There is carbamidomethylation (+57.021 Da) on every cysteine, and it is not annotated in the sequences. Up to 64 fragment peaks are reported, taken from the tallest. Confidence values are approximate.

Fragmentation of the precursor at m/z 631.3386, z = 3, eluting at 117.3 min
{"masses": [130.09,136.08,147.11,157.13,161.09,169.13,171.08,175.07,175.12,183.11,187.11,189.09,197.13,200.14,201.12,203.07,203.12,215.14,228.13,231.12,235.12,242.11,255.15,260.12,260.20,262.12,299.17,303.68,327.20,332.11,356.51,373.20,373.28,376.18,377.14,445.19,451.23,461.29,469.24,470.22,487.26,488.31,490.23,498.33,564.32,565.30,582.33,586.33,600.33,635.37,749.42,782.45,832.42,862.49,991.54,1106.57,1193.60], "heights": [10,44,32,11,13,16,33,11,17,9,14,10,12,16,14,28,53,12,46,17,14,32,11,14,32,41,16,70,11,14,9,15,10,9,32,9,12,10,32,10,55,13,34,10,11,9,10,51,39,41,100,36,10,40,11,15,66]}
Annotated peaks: [(130.09, "y1-NH3+"), (147.11, "y1+"), (161.09, "a2+"), (171.08, "b2-H2O+"), (175.07, "internal SD-CO"), (187.11, "internal VS"), (189.09, "b2+"), (200.14, "internal IN-CO"), (203.07, "internal SD"), (228.13, "internal IN"), (242.11, "b3-H2O+"), (260.12, "b3+"), (260.20, "y2+"), (262.12, "internal NF"), (299.17, "internal AIN"), (327.20, "internal NLV"), (332.11, "internal SDE"), (373.20, "b4+"), (373.28, "y3+"), (376.18, "internal FDI"), (377.14, "internal NFD"), (469.24, "b5-H2O+"), (470.22, "b5-NH3+"), (487.26, "b5+"), (488.31, "y4+"), (490.23, "internal INFD"), (582.33, "b6-H2O+"), (600.33, "b6+"), (635.37, "y5+"), (749.42, "y6+"), (862.49, "y7+"), (991.54, "y8+"), (1106.57, "y9+"), (1193.60, "y10+")]
Sequence: STAINLVSDEINFDILK
Conf.: high, 99%
Elemental formula: C84H138N20O29
Mass error: +0.1 ppm
Explained intensity: 66%
Source protein: YpmS family protein (IGS65_005025, A0AAX1K0F2)
Residues: 180-196
Species: Streptococcus mutans

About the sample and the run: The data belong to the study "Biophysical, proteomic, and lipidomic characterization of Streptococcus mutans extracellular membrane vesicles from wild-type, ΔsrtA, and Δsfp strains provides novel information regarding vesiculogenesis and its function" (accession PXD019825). Organism of origin: Streptococcus mutans serotype C. The sample: material: cytoplasmic membrane; medium: Terleckyj defined medium; genotype: wild type. The digestion used trypsin. Measurements were performed with Q Exactive HF as the instrument.